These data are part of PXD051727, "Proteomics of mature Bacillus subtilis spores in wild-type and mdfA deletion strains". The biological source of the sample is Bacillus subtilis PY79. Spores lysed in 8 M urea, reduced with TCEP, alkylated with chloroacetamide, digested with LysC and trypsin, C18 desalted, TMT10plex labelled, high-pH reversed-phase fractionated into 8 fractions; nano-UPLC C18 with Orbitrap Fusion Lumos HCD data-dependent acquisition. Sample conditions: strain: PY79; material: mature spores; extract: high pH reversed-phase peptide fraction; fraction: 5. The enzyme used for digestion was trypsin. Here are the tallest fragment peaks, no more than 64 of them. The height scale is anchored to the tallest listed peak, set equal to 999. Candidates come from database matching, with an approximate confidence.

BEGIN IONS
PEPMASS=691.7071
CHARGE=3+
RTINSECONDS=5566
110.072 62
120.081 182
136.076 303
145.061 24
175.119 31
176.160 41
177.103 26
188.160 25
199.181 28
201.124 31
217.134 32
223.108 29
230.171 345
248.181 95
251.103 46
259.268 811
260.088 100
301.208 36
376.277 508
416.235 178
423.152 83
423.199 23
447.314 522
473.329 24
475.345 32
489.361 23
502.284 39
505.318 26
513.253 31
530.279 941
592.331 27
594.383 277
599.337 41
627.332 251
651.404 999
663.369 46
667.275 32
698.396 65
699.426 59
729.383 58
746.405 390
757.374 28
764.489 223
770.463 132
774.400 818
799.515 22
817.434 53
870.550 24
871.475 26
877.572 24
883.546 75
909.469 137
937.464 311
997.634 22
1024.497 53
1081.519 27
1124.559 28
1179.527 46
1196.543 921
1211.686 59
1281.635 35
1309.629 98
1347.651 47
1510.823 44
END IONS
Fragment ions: 376.28 is y(1) +K(tmt) | 447.31 is y(2) +A | 594.38 is y(3) +F | 651.40 is y(4) +G | 764.49 is y(5) +L | 877.57 is y(6) +L | 301.21 is b(1) +(tmt)-A | 416.24 is b(2) +D | 530.28 is b(3) +N | 627.33 is b(4) +P | 774.40 is b(5) +F | 937.46 is b(6) +Y | 1024.50 is b(7) +S | 1081.52 is b(8) +G | 1196.54 is b(9) +D | 1309.63 is b(10) +L | 513.25 is b(3)-NH3 | 757.37 is b(5)-NH3 | 1179.53 is b(9)-NH3 | 502.28 is a(3) | 599.34 is a(4) | 746.41 is a(5) | 909.47 is a(6) | 1281.64 is a(10) | 145.06 is internal-SG | 223.11 is internal-YS-CO | 251.10 is internal-YS | 260.09 is internal-SGD | 423.15 is internal-YSGD | 667.28 is internal-PFYSGD | 120.08 is immonium F | 136.08 is immonium Y | 230.17 is intact tag
Peptide call: (tmt)-ADNPFYSGDLLGFAK(tmt) (secure)
Mass error: +0.5 ppm; Protein's organism: Bacillus subtilis; Order not fixed by the main ion series: none